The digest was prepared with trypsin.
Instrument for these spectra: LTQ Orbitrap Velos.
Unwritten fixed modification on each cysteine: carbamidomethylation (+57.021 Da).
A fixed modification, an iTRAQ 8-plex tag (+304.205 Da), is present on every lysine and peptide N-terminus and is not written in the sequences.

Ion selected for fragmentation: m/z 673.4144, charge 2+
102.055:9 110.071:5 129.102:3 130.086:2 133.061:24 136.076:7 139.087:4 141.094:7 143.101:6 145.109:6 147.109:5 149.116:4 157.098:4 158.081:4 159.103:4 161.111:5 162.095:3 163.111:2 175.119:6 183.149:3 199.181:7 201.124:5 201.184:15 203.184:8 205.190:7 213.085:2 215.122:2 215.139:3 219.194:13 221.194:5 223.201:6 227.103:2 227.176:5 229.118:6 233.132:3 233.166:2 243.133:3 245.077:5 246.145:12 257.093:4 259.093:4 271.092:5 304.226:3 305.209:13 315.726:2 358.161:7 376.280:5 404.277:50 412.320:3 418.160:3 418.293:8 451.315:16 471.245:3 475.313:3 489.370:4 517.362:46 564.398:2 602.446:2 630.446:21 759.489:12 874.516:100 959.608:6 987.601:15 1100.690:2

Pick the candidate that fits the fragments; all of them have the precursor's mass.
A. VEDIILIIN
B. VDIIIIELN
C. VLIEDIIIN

Choice C (VLIEDIIIN).

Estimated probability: 99%
Identified fragments:
102.055 imm E
133.061 y1
199.181 int LI-CO
215.139 int IE-CO
227.176 int LI
229.118 y2-NH3
243.133 int IE
245.077 int ED
246.145 y2
305.209 cleaved tag
358.161 int IED
376.280 a1
404.277 b1
471.245 int LIED
489.370 a2
517.362 b2
602.446 a3
630.446 b3
759.489 b4
874.516 b5
959.608 a6
987.601 b6
1100.690 b7